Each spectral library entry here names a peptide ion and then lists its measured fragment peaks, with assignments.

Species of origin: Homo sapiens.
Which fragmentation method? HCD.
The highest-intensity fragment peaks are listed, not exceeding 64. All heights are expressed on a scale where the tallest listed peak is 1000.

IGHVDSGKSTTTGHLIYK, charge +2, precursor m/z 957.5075
129.102 ... 57 = y1-H2O
147.113 ... 74 = y1
195.087 ... 127 = internal GH
209.140 ... 104 = internal HV-CO
237.134 ... 104 = internal HV
280.177 ... 55 = a3
290.161 ... 58 = b3-H2O
294.156 ... 65 = internal GHV
308.171 ... 1000 = b3
310.176 ... 234 = y2
352.161 ... 66 = internal HVD
379.245 ... 167 = a4
407.239 ... 233 = b4
409.182 ... 65 = internal GHVD
423.260 ... 143 = y3
522.267 ... 203 = b5
536.344 ... 113 = y4
590.787 ... 50
604.787 ... 63
609.298 ... 60 = b6
647.329 ... 45
661.327 ... 117
666.320 ... 51 = b7
673.404 ... 48 = y5
675.841 ... 293
680.834 ... 57 = b14-H2O 2+
681.333 ... 60 = b14-H2O 2+ M+1
689.838 ... 371 = b14 2+
698.346 ... 57
717.868 ... 76
723.878 ... 43
730.423 ... 57 = y6
732.383 ... 308
737.378 ... 53 = b15-H2O 2+
746.381 ... 371 = b15 2+
788.926 ... 44
793.917 ... 45 = b16-H2O 2+
794.416 ... 79 = b8
802.923 ... 153 = b16 2+
811.431 ... 41
831.473 ... 54 = y7
872.453 ... 93 = y16 2+
872.957 ... 117 = y16 2+ M+1
884.456 ... 51 = b17 2+
900.963 ... 94 = y17 2+
948.502 ... 47 = parent-H2O 2+
970.491 ... 44
972.438 ... 62
1033.565 ... 59 = y9
1071.506 ... 50
1083.573 ... 49
1085.517 ... 91
1120.598 ... 126 = y10
1184.587 ... 90 = b12
1198.607 ... 99
1297.672 ... 64
1305.715 ... 71 = y12
1361.668 ... 62
1378.672 ... 80 = b14
1392.745 ... 162 = y13
1463.753 ... 51 = a15
1491.755 ... 79 = b15
1507.773 ... 272 = y14
1606.842 ... 136 = y15
Chance of being right: 99%

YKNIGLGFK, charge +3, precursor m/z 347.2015
119.049 ... 97
120.081 ... 608 = F immonium
129.102 ... 708 = y1-H2O
130.086 ... 377 = y1-NH3
132.076 ... 43
136.075 ... 1000 = Y immonium
143.117 ... 190 = internal IG-CO
147.043 ... 56
147.112 ... 623 = y1
157.133 ... 49
171.112 ... 67 = internal IG
175.118 ... 56
177.102 ... 203 = internal GF-CO
187.144 ... 63
200.139 ... 68 = internal NI-CO
201.123 ... 23
205.096 ... 45 = internal GF
208.109 ... 39
214.117 ... 40
215.139 ... 25
221.654 ... 24
226.117 ... 35
228.134 ... 122 = internal NI
237.638 ... 124
246.151 ... 265
247.145 ... 48
249.159 ... 46
252.152 ... 62
266.150 ... 60
271.140 ... 55
274.663 ... 123
282.181 ... 23
283.143 ... 60
285.155 ... 42 = internal NIG
292.164 ... 188 = b2
294.180 ... 199 = y2
316.164 ... 41
328.161 ... 46
328.233 ... 104
329.215 ... 24
339.201 ... 59
343.200 ... 41
351.201 ... 743 = y3
385.254 ... 143
389.181 ... 41 = b3-NH3
396.223 ... 67
406.207 ... 204 = b3
419.241 ... 92
424.216 ... 24
428.723 ... 40
438.770 ... 42 = y8 2+
441.242 ... 81
463.233 ... 102
464.285 ... 306 = y4
474.267 ... 24
485.343 ... 78
519.294 ... 24 = b4
521.306 ... 340 = y5
531.289 ... 67
548.315 ... 25 = a5
559.289 ... 45 = b5-NH3
576.313 ... 124 = b5
582.304 ... 117
748.432 ... 52 = y7
Chance of being right: 99%

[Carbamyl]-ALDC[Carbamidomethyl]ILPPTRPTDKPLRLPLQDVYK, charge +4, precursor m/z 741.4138
120.081 ... 56
129.102 ... 189 = y1-H2O
130.086 ... 65 = y1-NH3
136.076 ... 131 = Y immonium
147.113 ... 151 = y1
157.134 ... 73
175.119 ... 43
185.129 ... 43
219.077 ... 52
228.135 ... 90 = b2
229.119 ... 43 = internal LD
246.127 ... 82 = internal C[Carbamidomethyl]I-CO
274.123 ... 66 = internal C[Carbamidomethyl]I
276.065 ... 151 = internal DC[Carbamidomethyl]
298.140 ... 127
300.156 ... 55
310.177 ... 196 = y2
343.161 ... 101 = b3
360.188 ... 35
369.179 ... 37
389.149 ... 172 = internal LDC[Carbamidomethyl]
409.246 ... 79 = y3
412.183 ... 122
503.191 ... 50 = b4
525.267 ... 87
609.348 ... 119
642.373 ... 36
719.410 ... 135
732.410 ... 84
735.447 ... 481 = y12 2+
739.754 ... 62
745.427 ... 1000 = y19 3+
765.389 ... 170
783.122 ... 379 = y20 3+
795.410 ... 54
820.817 ... 123 = y21 3+
864.992 ... 40
874.162 ... 122 = y22 3+
878.475 ... 84
905.001 ... 40
912.502 ... 195 = y23 3+
913.519 ... 353
950.195 ... 46 = y24 3+
963.053 ... 151
970.060 ... 122 = y16 2+
1019.592 ... 62
1026.603 ... 55
1044.587 ... 88
1060.591 ... 32 = y18-NH3 2+
1061.648 ... 64
1069.107 ... 45 = y18 2+
1101.131 ... 38
1106.617 ... 101
1109.131 ... 50 = y19-NH3 2+
1117.638 ... 250 = y19 2+
1151.586 ... 42
1164.130 ... 123
1174.176 ... 51 = y20 2+
1213.664 ... 31
1247.645 ... 50
1248.654 ... 58
1266.612 ... 52
1295.203 ... 41
1469.882 ... 41 = y12
Chance of being right: 98%